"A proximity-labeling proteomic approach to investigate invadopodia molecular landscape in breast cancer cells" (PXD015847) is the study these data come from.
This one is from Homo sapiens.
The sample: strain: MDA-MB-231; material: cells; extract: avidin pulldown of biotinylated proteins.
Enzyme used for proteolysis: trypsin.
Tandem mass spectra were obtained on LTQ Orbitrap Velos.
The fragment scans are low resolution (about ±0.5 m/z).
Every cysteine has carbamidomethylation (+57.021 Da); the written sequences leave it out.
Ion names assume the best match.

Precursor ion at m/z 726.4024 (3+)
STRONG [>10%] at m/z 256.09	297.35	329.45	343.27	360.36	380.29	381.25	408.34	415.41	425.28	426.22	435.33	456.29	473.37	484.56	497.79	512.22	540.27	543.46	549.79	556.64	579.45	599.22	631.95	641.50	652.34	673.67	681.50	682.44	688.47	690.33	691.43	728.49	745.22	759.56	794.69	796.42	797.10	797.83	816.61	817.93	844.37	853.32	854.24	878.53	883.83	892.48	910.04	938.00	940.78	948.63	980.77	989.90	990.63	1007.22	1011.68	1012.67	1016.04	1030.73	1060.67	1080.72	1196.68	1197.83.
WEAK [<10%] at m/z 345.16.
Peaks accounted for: y(3) at 360.36 | y(4) at 473.37 | y(8) at 948.63 | y(16)²⁺ at 817.93 | b(5) at 543.46 | b(16)²⁺ at 796.42 | b(17)²⁺ at 853.32 | y(3)-NH3 at 343.27 | b(4)-NH3 at 425.28 | b(12)-H2O²⁺ at 549.79
Peptide: QVTITGSAASISLAQYLINAR - 25%
Precursor neutral mass: 2176.185 Da